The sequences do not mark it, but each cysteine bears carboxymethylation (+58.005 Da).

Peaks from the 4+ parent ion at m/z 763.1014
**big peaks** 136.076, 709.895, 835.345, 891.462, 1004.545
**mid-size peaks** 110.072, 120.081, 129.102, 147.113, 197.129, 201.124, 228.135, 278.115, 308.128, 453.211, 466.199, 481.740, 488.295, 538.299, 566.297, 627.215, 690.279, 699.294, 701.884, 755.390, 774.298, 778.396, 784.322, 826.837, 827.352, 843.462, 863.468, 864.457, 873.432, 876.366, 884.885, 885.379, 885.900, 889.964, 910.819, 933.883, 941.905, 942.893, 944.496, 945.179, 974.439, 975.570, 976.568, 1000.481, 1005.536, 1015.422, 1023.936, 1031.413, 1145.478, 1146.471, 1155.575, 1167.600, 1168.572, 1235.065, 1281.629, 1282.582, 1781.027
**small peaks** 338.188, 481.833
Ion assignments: 147.113 y1 +K, 308.128 y2 +C, 466.199 y4 +SA, 627.215 y5 +C, 1031.413 y9, 1145.478 y10 +N, 835.345 y14^2, 884.885 y15^2 +V, 941.905 y16^2 +N, 566.297 b5, 891.462 b8 +PDL, 1004.545 b9 +I, 1167.600 b10 +Y, 129.102 y1-H2O, 690.279 y12-NH3^2, 826.837 y14-NH3^2, 876.366 y15-NH3^2, 201.124 a2, 538.299 a5, 863.468 a8, 278.115 int. YN, 453.211 int. DSLH, 110.072 imm H, 120.081 imm F, 136.076 imm Y, 885.379 y15^2 13C
Proposed peptide: LDSLHPDLIYNVSWNHNGSLFCSACK
ID confidence: strong
Monoisotopic mass: 3048.3746 Da | Error: +0.6 ppm | Intensity explained: 51% | Cleavages seen: 12 of 25 | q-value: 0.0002 | Protein match: Coronin-1B (CORO1B, Q9BR76) | Residues: 171-196

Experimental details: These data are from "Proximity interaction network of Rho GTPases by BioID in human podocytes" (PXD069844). The material is from Homo sapiens. Conditions of this sample: material: immortalized podocytes, streptavidin pulldown; treatment: BioID bait Rac1; genotype: wild type. Protease: trypsin. What were the spectra measured on? Orbitrap Fusion.